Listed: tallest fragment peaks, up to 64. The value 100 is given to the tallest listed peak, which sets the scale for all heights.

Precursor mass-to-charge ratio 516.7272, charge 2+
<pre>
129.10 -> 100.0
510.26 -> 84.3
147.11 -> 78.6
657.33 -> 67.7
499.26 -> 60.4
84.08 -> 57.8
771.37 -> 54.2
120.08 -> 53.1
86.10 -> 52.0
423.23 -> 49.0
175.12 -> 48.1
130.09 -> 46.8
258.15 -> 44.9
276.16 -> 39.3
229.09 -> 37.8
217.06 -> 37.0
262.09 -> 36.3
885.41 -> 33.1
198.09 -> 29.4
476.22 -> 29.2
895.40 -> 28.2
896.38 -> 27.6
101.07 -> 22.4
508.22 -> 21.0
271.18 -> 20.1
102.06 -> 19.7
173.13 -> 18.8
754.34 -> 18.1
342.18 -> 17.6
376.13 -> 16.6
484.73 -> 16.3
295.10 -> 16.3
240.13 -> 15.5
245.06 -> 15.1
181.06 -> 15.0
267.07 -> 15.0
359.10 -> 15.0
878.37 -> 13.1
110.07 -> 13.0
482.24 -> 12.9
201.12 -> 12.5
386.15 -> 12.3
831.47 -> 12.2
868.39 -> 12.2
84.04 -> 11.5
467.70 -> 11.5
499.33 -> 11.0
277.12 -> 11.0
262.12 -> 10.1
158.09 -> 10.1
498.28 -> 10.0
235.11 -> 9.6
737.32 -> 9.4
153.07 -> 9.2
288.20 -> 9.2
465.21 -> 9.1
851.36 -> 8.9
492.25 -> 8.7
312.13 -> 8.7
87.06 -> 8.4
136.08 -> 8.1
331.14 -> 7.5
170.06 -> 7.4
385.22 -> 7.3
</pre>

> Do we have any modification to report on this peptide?
Yes, it has oxidation on M1.

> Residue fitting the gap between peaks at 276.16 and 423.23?
Measured gap 147.07 versus residue mass 147.07: a match to phenylalanine (F).

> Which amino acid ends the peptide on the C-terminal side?
Lysine, i.e. K.

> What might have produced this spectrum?
M[Oxidation]NNFSFEK
Estimated confidence: 99%

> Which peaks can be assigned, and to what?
[(84.04, "immonium E-H2O"), (84.08, "immonium K-NH3"), (87.06, "immonium N"), (102.06, "immonium E"), (120.08, "immonium F"), (129.10, "y1-H2O"), (130.09, "y1-NH3"), (147.11, "y1"), (198.09, "b2-CH4SO"), (229.09, "int(NN)"), (235.11, "int(FS)"), (245.06, "b2-NH3"), (258.15, "y2-H2O"), (262.09, "b2"), (262.12, "int(NF)"), (276.16, "y2"), (277.12, "int(FE)"), (312.13, "b3-CH4SO"), (359.10, "b3-NH3"), (376.13, "b3"), (423.23, "y3"), (484.73, "p-CH4SO++"), (492.25, "y4-H2O"), (508.22, "p-NH3++"), (510.26, "y4"), (657.33, "y5"), (754.34, "y6-NH3"), (771.37, "y6"), (868.39, "y7-NH3"), (885.41, "y7")]

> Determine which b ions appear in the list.
b2 and b3.